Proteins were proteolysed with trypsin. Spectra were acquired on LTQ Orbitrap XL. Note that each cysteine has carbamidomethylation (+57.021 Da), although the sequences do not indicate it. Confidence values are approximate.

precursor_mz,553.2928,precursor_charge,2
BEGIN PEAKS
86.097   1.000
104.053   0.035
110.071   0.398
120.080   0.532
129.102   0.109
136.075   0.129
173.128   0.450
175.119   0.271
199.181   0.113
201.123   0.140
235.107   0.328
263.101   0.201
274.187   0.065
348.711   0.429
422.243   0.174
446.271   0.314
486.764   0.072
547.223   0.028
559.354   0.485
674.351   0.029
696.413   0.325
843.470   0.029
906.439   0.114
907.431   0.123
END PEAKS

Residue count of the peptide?
9 amino acid residues.

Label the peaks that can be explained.
imm L/I (86.097), imm H (110.071), imm F (120.080), internal SL-CO (173.128), y1 (175.119), internal SL (201.123), a2 (235.107), b2 (263.101), y6²⁺ (348.711), y7²⁺ (422.243), y4 (446.271), b4 (547.223), y5 (559.354), y6 (696.413)

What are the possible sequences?
  DFFHLASLR [secure, 99%]